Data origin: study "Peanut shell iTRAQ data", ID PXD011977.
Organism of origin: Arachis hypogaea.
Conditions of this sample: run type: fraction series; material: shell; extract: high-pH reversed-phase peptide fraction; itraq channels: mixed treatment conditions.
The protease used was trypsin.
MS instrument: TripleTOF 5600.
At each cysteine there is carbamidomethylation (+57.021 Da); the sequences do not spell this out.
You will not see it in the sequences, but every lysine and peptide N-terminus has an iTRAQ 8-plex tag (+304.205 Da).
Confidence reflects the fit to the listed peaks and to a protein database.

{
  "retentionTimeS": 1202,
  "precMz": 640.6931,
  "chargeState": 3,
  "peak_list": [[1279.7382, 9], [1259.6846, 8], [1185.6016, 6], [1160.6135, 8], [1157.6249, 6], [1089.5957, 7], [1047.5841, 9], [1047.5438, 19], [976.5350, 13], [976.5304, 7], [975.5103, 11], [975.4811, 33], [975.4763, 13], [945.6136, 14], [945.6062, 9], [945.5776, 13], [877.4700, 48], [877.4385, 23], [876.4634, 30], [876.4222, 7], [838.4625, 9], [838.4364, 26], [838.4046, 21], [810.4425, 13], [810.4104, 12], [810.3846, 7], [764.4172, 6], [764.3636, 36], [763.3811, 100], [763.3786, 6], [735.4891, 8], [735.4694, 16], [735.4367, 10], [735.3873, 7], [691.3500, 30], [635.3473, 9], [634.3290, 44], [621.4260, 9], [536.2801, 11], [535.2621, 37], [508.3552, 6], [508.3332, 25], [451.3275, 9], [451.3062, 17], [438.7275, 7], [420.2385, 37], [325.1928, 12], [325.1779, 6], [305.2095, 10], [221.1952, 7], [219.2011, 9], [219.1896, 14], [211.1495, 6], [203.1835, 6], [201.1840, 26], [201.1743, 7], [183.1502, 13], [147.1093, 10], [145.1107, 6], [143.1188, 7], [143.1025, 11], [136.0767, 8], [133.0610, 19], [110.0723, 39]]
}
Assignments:
- 508.33: y(2) +GK
- 621.43: y(3) +I
- 735.47: y(4) +N
- 945.61: y(6) +PL
- 420.24: b(1) +D
- 634.33: b(3) +VD
- 691.35: b(4) +G
- 838.44: b(5) +F
- 975.48: b(6) +H
- 1185.60: b(8) +PL
- 735.39: b(11)^2+ +NIG
- 1157.62: a(8)
- 110.07: H immonium
- 305.21: cleaved tag
Peptide: DVDGFHPLNIGK, 0.98
Monoisotopic mass: 1919.0726 Da | Precursor mass error: -7.9 ppm | Intensity explained: 29% | Bond coverage: 9 of 11 | Observed mass: 1919.057 Da | Order not shown by the fragments: V2-D3, P7-L8